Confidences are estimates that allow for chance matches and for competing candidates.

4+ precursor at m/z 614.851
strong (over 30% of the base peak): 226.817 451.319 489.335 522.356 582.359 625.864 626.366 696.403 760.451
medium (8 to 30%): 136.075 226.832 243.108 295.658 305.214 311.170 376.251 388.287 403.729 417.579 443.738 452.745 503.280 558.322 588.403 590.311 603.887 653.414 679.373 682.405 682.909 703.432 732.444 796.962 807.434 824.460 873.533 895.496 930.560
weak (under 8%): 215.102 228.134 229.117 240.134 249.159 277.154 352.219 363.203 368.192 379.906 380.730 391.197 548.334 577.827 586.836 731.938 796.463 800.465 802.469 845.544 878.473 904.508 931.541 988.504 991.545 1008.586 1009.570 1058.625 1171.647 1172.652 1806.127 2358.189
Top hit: [+304.2071]-ALVDGIGQGGIYLAQNMK[+304.2071]
ID confidence: near certain, 99%
Next best: none
Molecular formula: C97[13C]14H184N24[15N]4O31S; Share of listed intensity explained: 55%; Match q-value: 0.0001; Source protein: MaoC family protein (maoC, Q6MPS9); Taxon: Bdellovibrio bacteriovorus; Observed mass: 2455.375 Da
Fragment ions: 136.075 immonium Y | 215.102 VD internal | 228.134 GIG internal | 243.108 QN internal | 249.159 IY-CO internal | 277.154 IY internal | 305.214 whole tag | 376.251 b1 | 391.197 GGIY internal | 451.319 y1 | 489.335 b2 | 582.359 y2 | 588.403 b3 | 679.373 y3-NH3 | 696.403 y3 | 703.432 b4 | 760.451 b5 | 807.434 y4-NH3 | 824.460 y4 | 845.544 a6 | 873.533 b6 | 878.473 y5-NH3 | 895.496 y5 | 930.560 b7 | 1008.586 y6 | 1058.625 b8 | 1171.647 y7 | 1172.652 b10

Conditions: Sample species: Bdellovibrio bacteriovorus HD100. Conditions of this sample: strain: HD100 and K-12 MG1655; material: cell pellet; genotype: wild type; medium: Ca/HEPES buffer. Proteins were digested with trypsin. Measurements were performed with Orbitrap Fusion Lumos as the instrument.